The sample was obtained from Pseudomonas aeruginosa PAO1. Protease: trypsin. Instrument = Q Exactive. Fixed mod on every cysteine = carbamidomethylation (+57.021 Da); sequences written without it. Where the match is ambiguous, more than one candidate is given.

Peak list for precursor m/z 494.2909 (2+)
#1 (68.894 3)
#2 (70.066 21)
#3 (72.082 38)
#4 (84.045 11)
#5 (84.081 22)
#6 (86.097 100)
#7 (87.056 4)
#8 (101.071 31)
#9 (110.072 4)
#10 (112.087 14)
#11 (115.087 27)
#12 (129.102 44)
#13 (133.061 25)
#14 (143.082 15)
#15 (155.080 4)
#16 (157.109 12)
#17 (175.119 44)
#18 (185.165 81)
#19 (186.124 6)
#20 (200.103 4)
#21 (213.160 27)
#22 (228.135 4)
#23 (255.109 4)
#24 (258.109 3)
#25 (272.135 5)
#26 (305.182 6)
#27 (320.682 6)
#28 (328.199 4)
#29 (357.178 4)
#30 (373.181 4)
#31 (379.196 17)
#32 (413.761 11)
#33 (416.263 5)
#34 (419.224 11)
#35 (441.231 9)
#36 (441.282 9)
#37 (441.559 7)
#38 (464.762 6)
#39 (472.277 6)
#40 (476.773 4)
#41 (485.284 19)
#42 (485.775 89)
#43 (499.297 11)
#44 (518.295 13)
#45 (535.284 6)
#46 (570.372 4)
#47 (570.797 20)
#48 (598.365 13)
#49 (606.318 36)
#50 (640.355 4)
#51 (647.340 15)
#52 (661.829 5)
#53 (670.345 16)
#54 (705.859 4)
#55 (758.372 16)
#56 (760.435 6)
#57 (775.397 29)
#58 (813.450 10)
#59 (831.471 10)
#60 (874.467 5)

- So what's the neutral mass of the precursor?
  The m/z less the proton mass (1.00728), all multiplied by 2, is 986.567 Da.

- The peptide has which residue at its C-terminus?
  Arginine (R)

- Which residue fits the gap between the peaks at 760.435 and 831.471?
  The difference is 71.036, which corresponds to alanine (A), residue mass 71.037.

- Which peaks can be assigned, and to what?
  175.119 y1; 760.435 y7; 831.471 y8; 499.297 b5; 598.365 b6; 813.450 b8; 157.109 y1-18; 272.135 y2-17; 373.181 y3-17; 328.199 y6-18^2+; 570.372 a6; 485.284 precursor-18^2+; 485.775 precursor-17^2+; 72.082 V immonium; 86.097 L/I immonium; 87.056 N immonium; 112.087 R-17 immonium

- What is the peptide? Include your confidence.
  RASAIVTNR - good